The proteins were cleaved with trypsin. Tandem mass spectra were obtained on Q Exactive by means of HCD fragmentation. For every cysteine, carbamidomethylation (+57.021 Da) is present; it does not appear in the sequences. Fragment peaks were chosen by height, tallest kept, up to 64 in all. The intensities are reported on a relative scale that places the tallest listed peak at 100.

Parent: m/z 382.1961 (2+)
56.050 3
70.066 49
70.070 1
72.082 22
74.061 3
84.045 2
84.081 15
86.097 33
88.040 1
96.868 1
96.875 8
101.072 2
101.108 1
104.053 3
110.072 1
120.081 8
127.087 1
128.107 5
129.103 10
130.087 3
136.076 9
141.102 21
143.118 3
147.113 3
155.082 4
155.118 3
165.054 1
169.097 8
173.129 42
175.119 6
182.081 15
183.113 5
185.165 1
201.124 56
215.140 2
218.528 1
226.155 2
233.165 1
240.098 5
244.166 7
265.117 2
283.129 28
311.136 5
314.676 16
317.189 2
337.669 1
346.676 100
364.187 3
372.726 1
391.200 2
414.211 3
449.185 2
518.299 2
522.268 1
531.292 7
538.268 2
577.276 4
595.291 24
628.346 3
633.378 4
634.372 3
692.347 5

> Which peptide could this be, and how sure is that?
APGFM(ox)PK 99%

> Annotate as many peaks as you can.
147.113 [y1], 244.166 [y2], 391.200 [y3], 538.268 [y4], 595.291 [y5], 692.347 [y6], 346.676 [y6²⁺], 169.097 [b2], 129.103 [y1-H2O], 130.087 [y1-NH3], 226.155 [y2-H2O], 531.292 [y5-CH4SO], 628.346 [y6-CH4SO], 314.676 [y6-CH4SO²⁺], 141.102 [a2], 449.185 [internal-PGFM(ox)], 70.066 [immonium P], 84.081 [immonium K-NH3], 101.108 [immonium K], 104.053 [immonium M], 120.081 [immonium F]

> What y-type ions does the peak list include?
y1, y2, y3, y4, y5 and y6.

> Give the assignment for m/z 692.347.
The m/z 692.347 peak is y6, meaning the last 6 residues (PGFMPK), charge 1+.

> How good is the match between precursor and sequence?
The computed m/z is 382.1940; the error is therefore +5.5 ppm.